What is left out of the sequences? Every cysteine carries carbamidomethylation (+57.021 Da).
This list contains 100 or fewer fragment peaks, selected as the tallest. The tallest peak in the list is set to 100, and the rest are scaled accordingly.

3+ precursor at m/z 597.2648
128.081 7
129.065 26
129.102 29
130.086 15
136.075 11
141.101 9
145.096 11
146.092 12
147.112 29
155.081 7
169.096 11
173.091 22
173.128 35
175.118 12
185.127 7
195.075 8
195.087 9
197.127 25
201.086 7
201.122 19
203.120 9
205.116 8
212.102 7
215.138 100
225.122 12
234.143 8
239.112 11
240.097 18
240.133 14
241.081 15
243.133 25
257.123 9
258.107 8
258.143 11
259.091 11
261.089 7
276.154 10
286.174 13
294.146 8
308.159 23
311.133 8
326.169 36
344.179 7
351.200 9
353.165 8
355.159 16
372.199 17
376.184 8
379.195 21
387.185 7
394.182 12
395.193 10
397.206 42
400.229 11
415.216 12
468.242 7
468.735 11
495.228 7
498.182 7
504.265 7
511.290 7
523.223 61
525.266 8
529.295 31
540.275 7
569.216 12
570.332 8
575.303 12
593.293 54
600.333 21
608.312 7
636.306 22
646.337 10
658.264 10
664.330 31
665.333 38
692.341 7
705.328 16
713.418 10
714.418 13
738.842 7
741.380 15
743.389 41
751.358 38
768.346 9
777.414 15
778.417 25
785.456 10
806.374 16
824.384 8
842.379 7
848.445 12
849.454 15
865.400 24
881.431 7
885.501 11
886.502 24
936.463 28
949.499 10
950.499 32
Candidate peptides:
1. EEEQAAMEEPAAVEEK: probable
Mass error: +0.1 ppm; Intensity explained: 15%; Cleavages seen: 8 of 15; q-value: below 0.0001; From protein: Keratin, type II cytoskeletal 8-like (LOC115583920, A0A671XHD7); Location: 583-598; Species: Sparus aurata; Precursor neutral mass: 1788.773 Da; Order taken from the database: E3-A6, M7-E9, V13-E14
Fragment matches: y1-H2O 129.102, y1-NH3 130.086, y1 147.112, b2-H2O 241.081, y2-H2O 258.143, b2 259.091, y2 276.154, y7++ 372.199, y3-H2O 387.185, b4-H2O 498.182, y4 504.265, b5-H2O 569.216, y5 575.303, y6 646.337, b6 658.264, y7 743.389
Looks chimeric with: EITALAPTTM[+15.9949]K, charge 2, m/z 596.32; its peaks: b2 243.133, y2 294.146, b3 344.179, y3 395.193, b4 415.216, y5 593.293, y6 664.330, y7 777.414, y8 848.445, y9 949.499

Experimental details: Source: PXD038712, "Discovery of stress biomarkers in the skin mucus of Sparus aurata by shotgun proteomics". The sample comes from Sparus aurata. Recorded for this sample: material: skin mucus; treatment: hypoxia. Digestion protease: trypsin. For these measurements the instrument was Q Exactive.